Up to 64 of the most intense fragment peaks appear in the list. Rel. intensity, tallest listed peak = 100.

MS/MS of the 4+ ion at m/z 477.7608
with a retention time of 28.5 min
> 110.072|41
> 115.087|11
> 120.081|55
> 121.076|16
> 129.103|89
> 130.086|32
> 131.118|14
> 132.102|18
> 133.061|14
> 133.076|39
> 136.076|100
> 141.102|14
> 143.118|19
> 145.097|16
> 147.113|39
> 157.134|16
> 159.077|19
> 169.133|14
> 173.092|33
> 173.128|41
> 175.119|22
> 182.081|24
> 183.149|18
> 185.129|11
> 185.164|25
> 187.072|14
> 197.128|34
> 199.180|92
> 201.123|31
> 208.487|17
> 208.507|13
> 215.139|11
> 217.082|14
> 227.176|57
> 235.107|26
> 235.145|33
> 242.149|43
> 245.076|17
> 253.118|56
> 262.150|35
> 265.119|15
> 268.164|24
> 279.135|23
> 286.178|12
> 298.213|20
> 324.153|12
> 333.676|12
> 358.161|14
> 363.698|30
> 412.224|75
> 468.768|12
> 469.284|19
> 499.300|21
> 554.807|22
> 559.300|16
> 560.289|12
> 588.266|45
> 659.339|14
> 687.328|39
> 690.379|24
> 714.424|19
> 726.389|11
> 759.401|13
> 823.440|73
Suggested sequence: KEDGSAVITALPHQVSGAK
Estimated probability: 90%
Modifications: none; Theoretical neutral mass: 1907.0112 Da; Precursor error: +1.5 ppm; Explained intensity: 34%; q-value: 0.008; Residues the ladder does not order: K1-A6, T9-A10, H13-A18
Fragment ions:
> 110.072|41 (imm H)
> 115.087|11 (?)
> 120.081|55 (?)
> 121.076|16 (?)
> 129.103|89 (y_1-H2O)
> 130.086|32 (y_1-NH3)
> 131.118|14 (?)
> 132.102|18 (?)
> 133.061|14 (?)
> 133.076|39 (?)
> 136.076|100 (?)
> 141.102|14 (?)
> 143.118|19 (?)
> 145.097|16 (?)
> 147.113|39 (y_1)
> 157.134|16 (?)
> 159.077|19 (?)
> 169.133|14 (?)
> 173.092|33 (y_4-NH3²⁺)
> 173.128|41 (?)
> 175.119|22 (?)
> 182.081|24 (?)
> 183.149|18 (?)
> 185.129|11 (?)
> 185.164|25 (?)
> 187.072|14 (?)
> 197.128|34 (?)
> 199.180|92 (?)
> 201.123|31 (y_2-NH3)
> 208.487|17 (?)
> 208.507|13 (?)
> 215.139|11 (?)
> 217.082|14 (?)
> 227.176|57 (?)
> 235.107|26 (?)
> 235.145|33 (?)
> 242.149|43 (?)
> 245.076|17 (?)
> 253.118|56 (?)
> 262.150|35 (?)
> 265.119|15 (?)
> 268.164|24 (int(ITA-H2O))
> 279.135|23 (?)
> 286.178|12 (int(ITA))
> 298.213|20 (?)
> 324.153|12 (?)
> 333.676|12 (?)
> 358.161|14 (?)
> 363.698|30 (y_7²⁺)
> 412.224|75 (y_8²⁺)
> 468.768|12 (y_9²⁺)
> 469.284|19 (?)
> 499.300|21 (?)
> 554.807|22 (y_11²⁺)
> 559.300|16 (?)
> 560.289|12 (?)
> 588.266|45 (b_6)
> 659.339|14 (a_7)
> 687.328|39 (b_7)
> 690.379|24 (?)
> 714.424|19 (?)
> 726.389|11 (y_7)
> 759.401|13 (?)
> 823.440|73 (y_8)

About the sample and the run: Digestion protease: trypsin. Spectra were acquired by HCD fragmentation; the instrument was Q Exactive.